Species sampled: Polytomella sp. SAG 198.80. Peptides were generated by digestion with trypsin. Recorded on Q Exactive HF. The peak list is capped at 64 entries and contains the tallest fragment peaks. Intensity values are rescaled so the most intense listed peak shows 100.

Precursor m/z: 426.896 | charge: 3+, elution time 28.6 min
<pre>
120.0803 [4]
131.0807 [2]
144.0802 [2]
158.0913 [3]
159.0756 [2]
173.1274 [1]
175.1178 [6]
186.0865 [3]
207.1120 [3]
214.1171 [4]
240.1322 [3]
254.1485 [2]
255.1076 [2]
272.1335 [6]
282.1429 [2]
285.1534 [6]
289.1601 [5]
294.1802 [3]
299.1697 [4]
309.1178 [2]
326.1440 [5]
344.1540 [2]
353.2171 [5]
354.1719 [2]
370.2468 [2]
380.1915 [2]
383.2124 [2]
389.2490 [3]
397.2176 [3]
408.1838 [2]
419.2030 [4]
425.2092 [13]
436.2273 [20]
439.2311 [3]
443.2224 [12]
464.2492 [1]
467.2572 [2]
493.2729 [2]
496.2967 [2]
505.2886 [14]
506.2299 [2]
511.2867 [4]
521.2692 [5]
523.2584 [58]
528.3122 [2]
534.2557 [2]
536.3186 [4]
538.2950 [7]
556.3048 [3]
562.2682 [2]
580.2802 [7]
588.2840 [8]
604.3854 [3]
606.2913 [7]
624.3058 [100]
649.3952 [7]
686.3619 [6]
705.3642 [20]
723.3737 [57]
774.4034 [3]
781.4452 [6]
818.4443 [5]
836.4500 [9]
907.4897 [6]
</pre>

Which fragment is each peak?
y1 +R: 175.1178
y2 +N: 289.1601
y3 +F: 436.2273
y4 +S: 523.2584
y5 +T: 624.3058
y6 +V: 723.3737
y7 +I: 836.4500
y8 +A: 907.4897
b2 +GT: 159.0756
b5 +VNA: 443.2224
b6 +I: 556.3048
y1-NH3: 158.0913
y2-NH3: 272.1335
y3-NH3: 419.2030
y4-NH3: 506.2299
y5-H2O: 606.2913
y6-H2O: 705.3642
y7-H2O: 818.4443
b3-H2O: 240.1322
b4-H2O: 354.1719
b5-H2O: 425.2092
b6-H2O: 538.2950
a2: 131.0807
a6: 528.3122
internal-NA: 186.0865
internal-VN: 214.1171
internal-VNA: 285.1534
internal-NAI: 299.1697
imm F: 120.0803

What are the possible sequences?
{"GTVNAIVTSFNR": "secure"}

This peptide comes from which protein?
Aconitate hydratase (PPAR00522_LOCUS18565, A0A7S0YT76, Polytomella parva), residues 109 to 120 (other genes whose proteins hold it: 1).

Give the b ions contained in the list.
b2, b5 and b6.